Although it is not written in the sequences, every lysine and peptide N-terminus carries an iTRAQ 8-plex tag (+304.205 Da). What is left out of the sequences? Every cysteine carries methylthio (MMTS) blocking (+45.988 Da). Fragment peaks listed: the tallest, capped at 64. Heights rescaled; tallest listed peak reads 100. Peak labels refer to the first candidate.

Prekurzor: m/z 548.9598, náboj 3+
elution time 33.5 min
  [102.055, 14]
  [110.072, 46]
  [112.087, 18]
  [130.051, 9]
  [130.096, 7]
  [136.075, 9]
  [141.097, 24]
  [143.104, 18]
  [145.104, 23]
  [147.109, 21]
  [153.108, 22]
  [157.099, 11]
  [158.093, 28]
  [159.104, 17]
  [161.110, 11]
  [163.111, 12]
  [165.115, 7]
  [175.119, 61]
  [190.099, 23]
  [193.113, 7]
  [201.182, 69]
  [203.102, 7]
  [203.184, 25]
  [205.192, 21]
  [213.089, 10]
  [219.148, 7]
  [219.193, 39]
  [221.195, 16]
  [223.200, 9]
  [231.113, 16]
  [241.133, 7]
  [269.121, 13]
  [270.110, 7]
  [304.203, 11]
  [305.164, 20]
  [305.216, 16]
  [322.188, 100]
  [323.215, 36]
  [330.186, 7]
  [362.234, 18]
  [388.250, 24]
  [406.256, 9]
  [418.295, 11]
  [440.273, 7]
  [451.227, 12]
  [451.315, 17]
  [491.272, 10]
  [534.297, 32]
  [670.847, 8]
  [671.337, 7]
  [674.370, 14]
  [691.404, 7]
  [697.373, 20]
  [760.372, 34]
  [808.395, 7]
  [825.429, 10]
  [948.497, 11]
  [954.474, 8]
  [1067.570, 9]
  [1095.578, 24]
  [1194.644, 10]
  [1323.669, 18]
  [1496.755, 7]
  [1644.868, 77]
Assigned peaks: 175.119 (y1 +R), 322.188 (y2 +F), 451.227 (y3 +E), 697.373 (y5 +FV), 825.429 (y6 +Q), 954.474 (y7 +E), 406.256 (b1 +T), 691.404 (b3 +ER), 948.497 (b5 +EQ), 1095.578 (b6 +F), 1194.644 (b7 +V), 1323.669 (b8 +E), 158.093 (y1-NH3), 305.164 (y2-NH3), 808.395 (y6-NH3), 674.370 (b3-NH3), 1644.868 (precursor), 102.055 (imm E), 112.087 (imm R-NH3)
Shortlist:
- TEREQFVEFR	99%
PTMs: only the fixed ones
Elemental formula: C66[13C]7H113N20[15N]O22
Theoretical neutral mass: 1643.8574 Da
Share of listed intensity explained: 38%
From protein: Calumenin (CALU, O43852)
Protein positions: 232-241
Species: Homo sapiens
Order not shown by the fragments: E2-R3

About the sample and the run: Species: Homo sapiens. The sample: strain: Calu-3; material: cells. Protein digestion was performed with trypsin. Spectra from TripleTOF 5600.